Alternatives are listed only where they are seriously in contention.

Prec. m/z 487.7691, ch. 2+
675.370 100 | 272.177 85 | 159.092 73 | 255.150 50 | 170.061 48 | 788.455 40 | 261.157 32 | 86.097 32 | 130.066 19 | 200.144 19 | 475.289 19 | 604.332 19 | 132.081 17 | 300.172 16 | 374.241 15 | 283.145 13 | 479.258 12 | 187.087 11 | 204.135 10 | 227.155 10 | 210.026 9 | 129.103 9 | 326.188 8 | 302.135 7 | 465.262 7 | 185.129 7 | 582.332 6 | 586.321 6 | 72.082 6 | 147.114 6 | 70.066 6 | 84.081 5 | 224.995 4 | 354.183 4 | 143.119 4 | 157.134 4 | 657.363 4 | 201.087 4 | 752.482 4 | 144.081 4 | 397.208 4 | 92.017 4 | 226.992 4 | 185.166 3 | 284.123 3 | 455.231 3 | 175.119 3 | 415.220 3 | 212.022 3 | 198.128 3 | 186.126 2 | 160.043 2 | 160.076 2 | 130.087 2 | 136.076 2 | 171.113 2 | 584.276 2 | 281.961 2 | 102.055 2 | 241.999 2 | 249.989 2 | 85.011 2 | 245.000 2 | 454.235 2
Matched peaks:
147.114  y(1) +K
204.135  y(2) +G
261.157  y(3) +G
374.241  y(4) +L
475.289  y(5) +T
604.332  y(6) +E
675.370  y(7) +A
788.455  y(8) +L
300.172  b(2) +WL
129.103  y(1)-H2O
130.087  y(1)-NH3
186.126  y(2)-H2O
586.321  y(6)-H2O
657.363  y(7)-H2O
272.177  a(2)
479.258  precursor-NH3++
143.119  int. LG-CO
157.134  int. LA-CO
171.113  int. LG
185.129  int. LA
201.087  int. AE
284.123  int. AET-H2O
302.135  int. AET
415.220  int. LAET
84.081  imm K-NH3
86.097  imm L/I
102.055  imm E
159.092  imm W
Match: WLAETLGGK
Probability correct: 0.99
Modifications: none | Calculated monoisotopic mass: 973.5233 Da | Precursor mass error: +0.4 ppm | Backbone bonds with an ion: 8 of 8 | Order not shown by the fragments: none

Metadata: Proteolytic enzyme: trypsin. Spectrometer: Q Exactive.